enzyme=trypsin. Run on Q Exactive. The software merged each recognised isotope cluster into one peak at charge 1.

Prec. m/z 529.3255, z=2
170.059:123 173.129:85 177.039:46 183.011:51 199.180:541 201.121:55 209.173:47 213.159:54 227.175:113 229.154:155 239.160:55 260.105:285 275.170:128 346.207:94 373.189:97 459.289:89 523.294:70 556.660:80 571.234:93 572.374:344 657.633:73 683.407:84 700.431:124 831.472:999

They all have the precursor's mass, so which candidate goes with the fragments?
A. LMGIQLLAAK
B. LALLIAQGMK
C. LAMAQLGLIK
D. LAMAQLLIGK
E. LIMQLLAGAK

Option E. Per candidate, the matched b and y ions number 0 for A, 0 for B, 0 for C, 0 for D and 7 for E.

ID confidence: 99%
Assignments:
199.18 → a2
201.12 → y2-NH3
227.18 → b2
260.11 → int. MQ
275.17 → y3
346.21 → y4
373.19 → int. IMQ
459.29 → y5
572.37 → y6
683.41 → y7-NH3
700.43 → y7
831.47 → y8